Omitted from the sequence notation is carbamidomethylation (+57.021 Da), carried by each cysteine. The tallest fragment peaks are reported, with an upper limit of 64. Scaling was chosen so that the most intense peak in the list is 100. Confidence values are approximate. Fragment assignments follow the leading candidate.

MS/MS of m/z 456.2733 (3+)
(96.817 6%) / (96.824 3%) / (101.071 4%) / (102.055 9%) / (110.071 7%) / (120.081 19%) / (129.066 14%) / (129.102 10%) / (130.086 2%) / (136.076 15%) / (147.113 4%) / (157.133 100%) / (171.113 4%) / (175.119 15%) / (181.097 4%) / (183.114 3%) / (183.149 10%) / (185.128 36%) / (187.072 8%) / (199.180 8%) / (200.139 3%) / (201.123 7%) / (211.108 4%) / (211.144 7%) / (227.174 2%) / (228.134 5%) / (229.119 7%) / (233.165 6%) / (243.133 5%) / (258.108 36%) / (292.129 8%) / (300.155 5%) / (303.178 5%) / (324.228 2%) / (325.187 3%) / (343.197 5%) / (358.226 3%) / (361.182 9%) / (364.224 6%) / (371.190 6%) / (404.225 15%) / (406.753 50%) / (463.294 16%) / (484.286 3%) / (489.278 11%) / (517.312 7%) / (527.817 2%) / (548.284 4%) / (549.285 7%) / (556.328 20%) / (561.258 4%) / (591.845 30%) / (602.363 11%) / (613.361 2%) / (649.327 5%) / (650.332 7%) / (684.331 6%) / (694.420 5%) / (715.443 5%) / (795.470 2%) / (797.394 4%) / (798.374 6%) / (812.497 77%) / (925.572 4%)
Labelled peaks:
mz,ion
157.13,a2
812.50,y7
406.75,y7²⁺
258.11,internal AGE
185.13,b2
591.85,y11²⁺
556.33,y10²⁺
463.29,y8²⁺
175.12,y1
129.07,internal AG
489.28,y4
602.36,y5
183.15,internal LP-CO
361.18,y3
102.06,imm(E)
187.07,internal GE
199.18,internal LL-CO
211.14,internal LP
371.19,internal LAGE
243.13,internal EL
300.16,internal GEL
715.44,y6
101.07,internal AG-CO
181.10,y3²⁺
925.57,y8
358.23,y6²⁺
324.23,internal LPL
527.82,y9²⁺
227.17,internal LL
795.47,y7-NH3
First choice: ALAGELPLLKGER [confident, 99%]
PTMs: none
Monoisotopic mass: 1365.7980 Da
Precursor mass error: +0.1 ppm
From protein: ABC transporter ATP-binding protein ModF (modF, P31060)
Organism: Escherichia coli
Order not shown by the fragments: A1-L2, G11-E12

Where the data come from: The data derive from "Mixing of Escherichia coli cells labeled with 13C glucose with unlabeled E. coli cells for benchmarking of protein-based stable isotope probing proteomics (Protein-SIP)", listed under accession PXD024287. Species: Escherichia coli. Sample conditions: strain: K-12; material: cell pellet; medium: M9 minimal medium with glucose. enzyme=trypsin. Instrument used: Q Exactive Plus. Fragmentation used: HCD.